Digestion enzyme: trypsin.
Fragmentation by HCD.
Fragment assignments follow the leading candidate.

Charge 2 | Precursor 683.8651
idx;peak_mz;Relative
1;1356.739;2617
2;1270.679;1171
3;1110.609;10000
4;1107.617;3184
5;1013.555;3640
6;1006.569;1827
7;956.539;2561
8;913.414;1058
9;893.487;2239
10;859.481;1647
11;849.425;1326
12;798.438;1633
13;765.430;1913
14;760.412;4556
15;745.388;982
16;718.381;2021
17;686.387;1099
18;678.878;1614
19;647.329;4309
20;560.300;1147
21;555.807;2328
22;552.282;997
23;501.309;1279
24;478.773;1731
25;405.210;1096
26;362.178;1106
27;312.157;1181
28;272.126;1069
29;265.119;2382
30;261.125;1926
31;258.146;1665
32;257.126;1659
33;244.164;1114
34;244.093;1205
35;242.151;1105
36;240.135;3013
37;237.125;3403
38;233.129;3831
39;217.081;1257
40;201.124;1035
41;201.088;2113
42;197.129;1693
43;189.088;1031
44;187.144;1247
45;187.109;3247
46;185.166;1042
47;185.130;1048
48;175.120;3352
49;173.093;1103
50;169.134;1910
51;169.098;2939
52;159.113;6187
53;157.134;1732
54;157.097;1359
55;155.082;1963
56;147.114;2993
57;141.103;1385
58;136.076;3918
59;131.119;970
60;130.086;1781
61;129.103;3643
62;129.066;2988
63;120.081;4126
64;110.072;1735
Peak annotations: 1110.609 y10, 760.412 y6, 647.329 y5, 1013.555 y9, 175.120 y1, 129.066 b2, 956.539 y8, 555.807 y10(2+), 478.773 y8(2+), 257.126 b3, 859.481 y7, 560.300 y4
Putative peptide: GAQPGPVLSWAQR
Probability: 99%
PTMs: none
Theoretical neutral mass: 1365.7153 Da
Precursor error: +0.2 ppm
Intensity explained: 28%
Bond coverage: 9 of 12
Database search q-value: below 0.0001
Precursor neutral mass: 1365.716 Da